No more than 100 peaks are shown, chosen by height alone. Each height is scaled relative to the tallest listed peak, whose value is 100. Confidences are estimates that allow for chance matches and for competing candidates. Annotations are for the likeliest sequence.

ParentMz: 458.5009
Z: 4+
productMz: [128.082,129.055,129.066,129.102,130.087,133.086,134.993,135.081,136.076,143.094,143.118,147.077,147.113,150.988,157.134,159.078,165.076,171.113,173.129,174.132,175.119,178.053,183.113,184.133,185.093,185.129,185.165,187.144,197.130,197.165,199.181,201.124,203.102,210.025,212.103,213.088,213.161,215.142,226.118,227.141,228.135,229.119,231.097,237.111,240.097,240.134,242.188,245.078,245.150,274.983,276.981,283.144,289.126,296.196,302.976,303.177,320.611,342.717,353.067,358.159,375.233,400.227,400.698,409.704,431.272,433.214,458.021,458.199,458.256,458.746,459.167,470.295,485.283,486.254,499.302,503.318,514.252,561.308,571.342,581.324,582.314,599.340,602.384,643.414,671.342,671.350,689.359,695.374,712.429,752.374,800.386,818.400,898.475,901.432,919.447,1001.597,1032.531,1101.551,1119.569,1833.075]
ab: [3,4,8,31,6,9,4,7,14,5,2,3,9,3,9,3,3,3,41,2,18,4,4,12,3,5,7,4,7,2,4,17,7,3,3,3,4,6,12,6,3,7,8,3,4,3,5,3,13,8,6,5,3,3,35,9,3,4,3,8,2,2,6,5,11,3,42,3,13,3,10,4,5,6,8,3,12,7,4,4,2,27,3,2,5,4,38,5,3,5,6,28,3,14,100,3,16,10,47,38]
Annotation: 175.119 y1, 303.177 y2, 431.272 y3, 689.359 y5, 818.400 y6, 409.704 y6²⁺, 919.447 y7, 1032.531 y8, 1119.569 y9, 242.188 b2, 470.295 b4, 599.340 b5, 712.429 b6, 400.227 b7²⁺, 671.350 y5-H2O, 800.386 y6-H2O, 400.698 y6-H2O²⁺, 901.432 y7-H2O, 1101.551 y9-H2O, 227.141 b4-NH3²⁺, 581.324 b5-H2O, 582.314 b5-NH3, 571.342 a5, 173.129 int IS-CO, 183.113 int IS-H2O, 201.124 int IS, 203.102 int TE-CO, 213.088 int TE-H2O, 229.119 int LD, 231.097 int TE, 245.078 int DE, 358.159 int LDE, 486.254 int KLDE, 174.132 int IS-CO M+1
Interpretation: LKLDEISLTEEEKQR
How sure: 99%
Modifications: none | Monoisotopic mass: 1829.9735 Da | Intensity explained: 50% | Protein match: CTP synthase 1 (URA7, P28274) | Location: 268-282 | Protein's organism: Saccharomyces cerevisiae | Stretches of unproven order: L1-K2, L3-D4

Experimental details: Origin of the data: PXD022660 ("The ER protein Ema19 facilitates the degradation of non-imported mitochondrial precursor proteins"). The study's record names Chlamydomonas reinhardtii and Saccharomyces cerevisiae. Recorded for this sample: material: cell lysate; medium: full medium with 2% glucose; extract: GFP-Trap co-immunoprecipitation, on-bead tryptic digest. enzyme=trypsin. Instrument | Q Exactive HF. Multiply charged fragments may be listed at their singly charged m/z, since the data were charge-deconvoluted.